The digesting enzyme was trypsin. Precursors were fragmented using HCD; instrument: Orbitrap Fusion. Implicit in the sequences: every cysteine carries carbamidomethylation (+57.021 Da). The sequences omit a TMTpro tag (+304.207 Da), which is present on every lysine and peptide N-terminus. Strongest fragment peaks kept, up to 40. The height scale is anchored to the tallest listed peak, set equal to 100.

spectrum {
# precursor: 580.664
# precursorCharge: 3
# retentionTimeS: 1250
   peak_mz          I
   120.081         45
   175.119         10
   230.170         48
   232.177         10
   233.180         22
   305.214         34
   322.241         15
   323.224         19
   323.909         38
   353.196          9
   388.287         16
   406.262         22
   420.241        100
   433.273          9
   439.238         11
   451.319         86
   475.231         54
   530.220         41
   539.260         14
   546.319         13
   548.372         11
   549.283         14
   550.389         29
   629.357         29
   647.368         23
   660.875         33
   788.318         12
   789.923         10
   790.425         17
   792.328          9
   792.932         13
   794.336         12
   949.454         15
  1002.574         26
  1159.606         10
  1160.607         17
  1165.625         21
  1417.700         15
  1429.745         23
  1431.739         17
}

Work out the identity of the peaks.
451.319: y1 +K
550.389: y2 +V
660.875: y8^2
420.241: b1 +D
549.283: b2 +E
353.196: b3^2 +R
949.454: b5 +ED
475.231: b5^2
539.260: b6^2 +Q
530.220: ERED internal
305.214: tag ion

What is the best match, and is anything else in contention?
{"DEREDQLVK": "almost certain"}

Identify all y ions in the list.
y1, y2 and y8.

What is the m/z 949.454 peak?
The peak at m/z 949.454 comes from b5, that is, the first 5 residues (DERED), charge 1+.

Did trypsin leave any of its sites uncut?
After R3; 1 in total.

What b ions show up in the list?
b1, b2, b3, b5 and b6.